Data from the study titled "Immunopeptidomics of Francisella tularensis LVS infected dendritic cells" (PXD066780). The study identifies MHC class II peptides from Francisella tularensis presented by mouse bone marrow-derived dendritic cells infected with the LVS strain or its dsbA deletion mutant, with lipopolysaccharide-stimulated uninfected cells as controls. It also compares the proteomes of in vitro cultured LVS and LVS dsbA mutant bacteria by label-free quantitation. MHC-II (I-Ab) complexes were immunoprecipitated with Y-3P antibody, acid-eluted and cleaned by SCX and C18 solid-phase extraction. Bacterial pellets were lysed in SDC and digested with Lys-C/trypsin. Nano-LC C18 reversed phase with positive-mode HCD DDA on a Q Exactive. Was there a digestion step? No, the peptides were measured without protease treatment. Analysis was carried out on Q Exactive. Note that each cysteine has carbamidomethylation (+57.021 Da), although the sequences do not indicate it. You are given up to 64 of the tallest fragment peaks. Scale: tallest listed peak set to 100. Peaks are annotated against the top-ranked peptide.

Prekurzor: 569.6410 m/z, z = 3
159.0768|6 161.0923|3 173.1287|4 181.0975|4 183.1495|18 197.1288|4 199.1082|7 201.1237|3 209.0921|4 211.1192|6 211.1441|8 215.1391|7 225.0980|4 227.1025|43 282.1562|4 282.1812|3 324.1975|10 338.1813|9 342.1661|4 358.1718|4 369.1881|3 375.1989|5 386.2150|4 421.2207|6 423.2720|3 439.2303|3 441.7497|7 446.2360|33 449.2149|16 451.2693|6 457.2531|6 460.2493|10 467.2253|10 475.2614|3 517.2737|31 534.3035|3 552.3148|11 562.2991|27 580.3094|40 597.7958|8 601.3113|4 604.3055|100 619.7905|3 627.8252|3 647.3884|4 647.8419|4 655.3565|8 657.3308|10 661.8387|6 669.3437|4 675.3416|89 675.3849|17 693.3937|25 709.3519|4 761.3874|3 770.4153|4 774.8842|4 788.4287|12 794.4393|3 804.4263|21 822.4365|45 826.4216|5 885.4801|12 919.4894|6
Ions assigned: 159.0768 int(AS); 173.1287 int(IS-CO); 183.1495 int(PL-CO); 199.1082 int(EP-CO); 201.1237 int(IS); 209.0921 int(EP-H2O); 211.1441 int(PL); 215.1391 a2; 225.0980 int(SH); 227.1025 int(EP); 282.1812 int(PLA); 338.1813 int(ISH); 358.1718 y3-NH3; 375.1989 y3; 386.2150 int(SAAR); 439.2303 a4; 446.2360 y4; 449.2149 b4-H2O; 451.2693 int(ISHL); 460.2493 b8²⁺; 467.2253 b4; 517.2737 y5; 552.3148 b10²⁺; 562.2991 b5-H2O; 580.3094 b5; 604.3055 y6; 657.3308 y7-H2O; 675.3416 y7; 675.3849 b6-H2O; 693.3937 b6; 770.4153 y8-H2O; 788.4287 y8; 794.4393 a7; 804.4263 b7-H2O; 822.4365 b7; 885.4801 y9; 919.4894 b8
Ranking:
* EISHLIEPLASAARAE - 99%
PTMs: none; Formula: C74H123N21O25; Precursor error: +0.7 ppm; Explained intensity: 84%; Backbone bonds with an ion: 10 of 15; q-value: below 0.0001; From protein: Talin-1 (Tln1, P26039); Position in protein: 1708-1723; Species: Mus musculus; Neutral mass: 1705.901 Da